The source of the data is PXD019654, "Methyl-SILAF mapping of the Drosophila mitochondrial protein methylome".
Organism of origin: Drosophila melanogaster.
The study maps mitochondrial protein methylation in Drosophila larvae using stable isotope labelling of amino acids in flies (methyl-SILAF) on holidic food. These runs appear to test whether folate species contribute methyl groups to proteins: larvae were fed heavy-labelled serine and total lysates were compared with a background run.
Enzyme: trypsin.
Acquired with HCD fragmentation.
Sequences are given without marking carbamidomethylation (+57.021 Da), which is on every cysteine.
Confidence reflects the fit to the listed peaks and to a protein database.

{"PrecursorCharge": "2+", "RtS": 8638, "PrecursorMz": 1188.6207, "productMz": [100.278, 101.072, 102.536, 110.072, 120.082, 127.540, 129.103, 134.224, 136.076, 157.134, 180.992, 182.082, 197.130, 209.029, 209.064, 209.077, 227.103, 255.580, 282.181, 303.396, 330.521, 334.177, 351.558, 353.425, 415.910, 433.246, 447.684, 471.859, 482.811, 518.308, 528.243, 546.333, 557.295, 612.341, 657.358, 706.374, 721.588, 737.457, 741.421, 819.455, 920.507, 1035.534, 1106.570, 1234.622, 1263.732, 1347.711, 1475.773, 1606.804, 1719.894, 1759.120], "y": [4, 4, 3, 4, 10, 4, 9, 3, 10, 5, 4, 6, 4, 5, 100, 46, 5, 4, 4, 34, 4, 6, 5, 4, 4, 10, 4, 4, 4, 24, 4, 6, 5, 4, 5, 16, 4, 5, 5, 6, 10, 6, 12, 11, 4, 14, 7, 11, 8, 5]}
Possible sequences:
1. LTTNNLLMQLQADTIGMPVFR (very likely)
Elemental formula: C104H174N28O31S2
Mass error: -3.1 ppm
Bond coverage: 11 of 20
Protein match: glycerol kinase (Gk2, Q961K9)
Precursor neutral mass: 2375.227 Da
Assigned peaks: 101.072 (imm Q); 120.082 (imm F); 197.130 (b2-18); 518.308 (y4); 657.358 (b6); 706.374 (y6); 819.455 (y7); 920.507 (y8); 1035.534 (y9); 1106.570 (y10); 1234.622 (y11); 1347.711 (y12); 1475.773 (y13); 1606.804 (y14); 1719.894 (y15)